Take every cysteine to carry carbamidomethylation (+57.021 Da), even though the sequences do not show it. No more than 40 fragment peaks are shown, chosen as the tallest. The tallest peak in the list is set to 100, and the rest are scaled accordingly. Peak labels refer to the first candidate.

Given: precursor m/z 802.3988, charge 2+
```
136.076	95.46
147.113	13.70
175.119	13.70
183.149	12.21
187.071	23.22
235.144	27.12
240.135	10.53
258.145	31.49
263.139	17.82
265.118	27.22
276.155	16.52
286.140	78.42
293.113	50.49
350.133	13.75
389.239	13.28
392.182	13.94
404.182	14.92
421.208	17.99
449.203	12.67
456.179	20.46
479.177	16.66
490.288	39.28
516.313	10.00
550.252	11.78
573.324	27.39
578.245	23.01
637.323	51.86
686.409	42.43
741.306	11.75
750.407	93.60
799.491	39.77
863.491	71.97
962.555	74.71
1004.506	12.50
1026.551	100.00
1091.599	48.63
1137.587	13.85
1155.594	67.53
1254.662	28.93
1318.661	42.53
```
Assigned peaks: {"147.11": "y1 +K", "276.16": "y2 +E", "389.24": "y3 +L", "490.29": "y4 +T", "637.32": "y5 +M(ox)", "750.41": "y6 +I", "863.49": "y7 +I", "1026.55": "y8 +Y", "1155.59": "y9 +E", "1318.66": "y10 +Y", "187.07": "b2 +AD", "286.14": "b3 +V", "449.20": "b4 +Y", "578.25": "b5 +E", "741.31": "b6 +Y", "573.32": "y5-64", "686.41": "y6-64", "799.49": "y7-64", "962.56": "y8-64", "1091.60": "y9-64", "1137.59": "y9-18", "1254.66": "y10-64", "258.15": "a3", "421.21": "a4", "550.25": "a5", "235.14": "internal-VY-28", "263.14": "internal-VY", "265.12": "internal-YE-28", "293.11": "internal-YE", "392.18": "internal-VYE", "456.18": "internal-YEY", "136.08": "imm(Y)"}
Possible peptides:
* ADVYEYIIM(ox)TLEK: firm
Modified residues: oxidation on M9
Bonds covered: 11 of 12
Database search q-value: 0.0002
Protein: Putative lipoprotein (PBR_0364, D8DY15)
Position in protein: 175-187
Taxon: Segatella baroniae
Order not fixed by the main ion series: A1-D2

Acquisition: Sample from Segatella baroniae B14. The peptides come from proteins digested with trypsin. Note that the data were acquired on Q Exactive HF with HCD fragmentation.